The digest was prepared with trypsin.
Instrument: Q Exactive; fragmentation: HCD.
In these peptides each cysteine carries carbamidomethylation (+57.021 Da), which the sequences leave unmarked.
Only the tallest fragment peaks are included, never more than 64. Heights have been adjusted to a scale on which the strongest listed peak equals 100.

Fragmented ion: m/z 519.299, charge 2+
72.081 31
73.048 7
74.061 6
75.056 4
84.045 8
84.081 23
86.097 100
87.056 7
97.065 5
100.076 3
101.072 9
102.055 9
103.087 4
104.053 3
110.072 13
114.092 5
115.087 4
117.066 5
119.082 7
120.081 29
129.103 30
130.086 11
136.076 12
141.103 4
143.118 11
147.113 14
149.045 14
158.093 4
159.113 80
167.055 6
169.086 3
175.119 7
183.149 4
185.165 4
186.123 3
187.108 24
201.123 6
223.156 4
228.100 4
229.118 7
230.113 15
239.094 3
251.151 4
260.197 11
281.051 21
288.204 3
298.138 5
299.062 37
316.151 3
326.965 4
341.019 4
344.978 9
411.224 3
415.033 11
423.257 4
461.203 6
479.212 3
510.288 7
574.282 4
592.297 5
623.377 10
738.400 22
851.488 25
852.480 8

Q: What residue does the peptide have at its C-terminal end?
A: K, lysine.

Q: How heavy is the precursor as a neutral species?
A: The m/z less the proton mass (1.00728), all multiplied by 2, is 1036.583 Da.

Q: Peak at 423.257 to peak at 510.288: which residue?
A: The match is serine (S): gap 87.031, residue mass 87.032.

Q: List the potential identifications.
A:
#1 SVIDLSYIK, 99%

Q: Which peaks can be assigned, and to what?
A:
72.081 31 immonium V
73.048 7 ?
74.061 6 ?
75.056 4 ?
84.045 8 ?
84.081 23 immonium K-NH3
86.097 100 immonium L/I
87.056 7 ?
97.065 5 ?
100.076 3 ?
101.072 9 ?
102.055 9 ?
103.087 4 ?
104.053 3 ?
110.072 13 ?
114.092 5 ?
115.087 4 ?
117.066 5 ?
119.082 7 ?
120.081 29 ?
129.103 30 y1-H2O
130.086 11 y1-NH3
136.076 12 immonium Y
141.103 4 ?
143.118 11 ?
147.113 14 y1
149.045 14 ?
158.093 4 ?
159.113 80 a2
167.055 6 ?
169.086 3 ?
175.119 7 ?
183.149 4 ?
185.165 4 ?
186.123 3 ?
187.108 24 b2
201.123 6 internal LS
223.156 4 ?
228.100 4 ?
229.118 7 internal ID
230.113 15 ?
239.094 3 ?
251.151 4 ?
260.197 11 y2
281.051 21 ?
288.204 3 ?
298.138 5 internal DLS-H2O
299.062 37 ?
316.151 3 internal DLS
326.965 4 ?
341.019 4 ?
344.978 9 ?
411.224 3 ?
415.033 11 ?
423.257 4 y3
461.203 6 ?
479.212 3 internal DLSY
510.288 7 y4
574.282 4 ?
592.297 5 ?
623.377 10 y5
738.400 22 y6
851.488 25 y7
852.480 8 ?

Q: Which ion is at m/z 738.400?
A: What appears at m/z 738.400 is y6, namely the last 6 residues (DLSYIK), charge 1+.

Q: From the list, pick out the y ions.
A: y1, y2, y3, y4, y5, y6 and y7.